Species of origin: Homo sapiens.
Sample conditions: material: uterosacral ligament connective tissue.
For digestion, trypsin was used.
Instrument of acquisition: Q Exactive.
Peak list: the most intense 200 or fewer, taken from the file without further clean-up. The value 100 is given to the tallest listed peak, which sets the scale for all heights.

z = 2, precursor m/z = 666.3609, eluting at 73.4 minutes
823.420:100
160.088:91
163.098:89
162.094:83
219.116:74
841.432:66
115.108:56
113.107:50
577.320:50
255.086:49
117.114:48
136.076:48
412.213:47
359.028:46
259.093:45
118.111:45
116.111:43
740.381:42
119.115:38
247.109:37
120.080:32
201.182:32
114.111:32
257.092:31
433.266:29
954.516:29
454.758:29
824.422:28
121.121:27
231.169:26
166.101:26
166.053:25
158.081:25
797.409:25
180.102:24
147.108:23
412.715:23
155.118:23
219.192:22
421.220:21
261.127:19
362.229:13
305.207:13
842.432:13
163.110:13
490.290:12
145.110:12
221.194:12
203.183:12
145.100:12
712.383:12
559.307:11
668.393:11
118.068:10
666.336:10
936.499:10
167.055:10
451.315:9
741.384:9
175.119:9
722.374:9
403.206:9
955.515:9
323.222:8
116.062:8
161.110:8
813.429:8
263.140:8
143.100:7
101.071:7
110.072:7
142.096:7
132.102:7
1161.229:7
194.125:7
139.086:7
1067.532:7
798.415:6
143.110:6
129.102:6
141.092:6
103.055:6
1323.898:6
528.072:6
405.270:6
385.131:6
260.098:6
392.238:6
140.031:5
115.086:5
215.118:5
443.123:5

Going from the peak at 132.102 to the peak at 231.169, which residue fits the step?
Gap of 99.067 observed, consistent with residue mass 99.068 for valine (V).

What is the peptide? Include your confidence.
1. [+304.2054]-GAGSYTIM[+15.9949]VL 99%

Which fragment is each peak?
113.107 [reporter] | 114.111 [reporter] | 115.108 [reporter] | 116.111 [reporter] | 117.114 [reporter] | 118.111 [reporter] | 119.115 [reporter] | 121.121 [reporter] | 132.102 [y1] | 136.076 [imm Y] | 231.169 [y2] | 362.229 [b1] | 405.270 [a2] | 433.266 [b2] | 490.290 [b3] | 559.307 [b4-H2O] | 577.320 [b4] | 722.374 [b5-H2O] | 740.381 [b5] | 741.384 [b5 13C] | 823.420 [b6-H2O] | 824.422 [b6-H2O 13C] | 841.432 [b6] | 842.432 [b6 13C] | 936.499 [b7-H2O] | 954.516 [b7] | 955.515 [b7 13C]

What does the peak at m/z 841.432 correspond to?
The peak at m/z 841.432 belongs to b6, i.e. the first 6 residues (GAGSYT), charge 1+.